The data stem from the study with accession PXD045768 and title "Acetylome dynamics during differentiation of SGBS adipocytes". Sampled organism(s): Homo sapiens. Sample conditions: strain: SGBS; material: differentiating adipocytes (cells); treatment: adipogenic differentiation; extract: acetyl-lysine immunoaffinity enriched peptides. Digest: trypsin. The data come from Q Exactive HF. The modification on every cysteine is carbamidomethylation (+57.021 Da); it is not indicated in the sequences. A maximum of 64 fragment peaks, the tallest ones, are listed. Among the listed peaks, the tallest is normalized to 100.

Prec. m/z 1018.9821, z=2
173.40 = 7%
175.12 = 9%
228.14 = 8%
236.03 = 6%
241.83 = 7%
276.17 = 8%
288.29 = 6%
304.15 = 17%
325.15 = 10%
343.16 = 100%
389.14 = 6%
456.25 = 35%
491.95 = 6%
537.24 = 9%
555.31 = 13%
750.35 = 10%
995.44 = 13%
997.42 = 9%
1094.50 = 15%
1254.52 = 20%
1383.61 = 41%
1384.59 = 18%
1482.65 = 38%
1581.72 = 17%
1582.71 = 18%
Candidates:
* DGK[+42.0106]LVVECVMNNVTCTR, probability 90%
* [+42.0106]-DGKLVVECVMNNVTCTR, probability 10%
Chemical formula: C82H141N25O29S3
Calculated monoisotopic mass: 2035.9489 Da
Intensity explained: 81%
Bond coverage: 11 of 16
Order not shown by the fragments: D1-K3, M10-N11, N12-V13, T14-C15
Assigned peaks for the leading candidate: {"175.12": "y1", "228.14": "internal GK[+42.0106]", "276.17": "y2", "325.15": "b3-H2O", "343.16": "b3", "456.25": "b4", "537.24": "y4", "555.31": "b5", "750.35": "y6", "995.44": "y8", "1094.50": "y9", "1254.52": "y10", "1383.61": "y11", "1482.65": "y12", "1581.72": "y13", "1582.71": "y13 iso1"}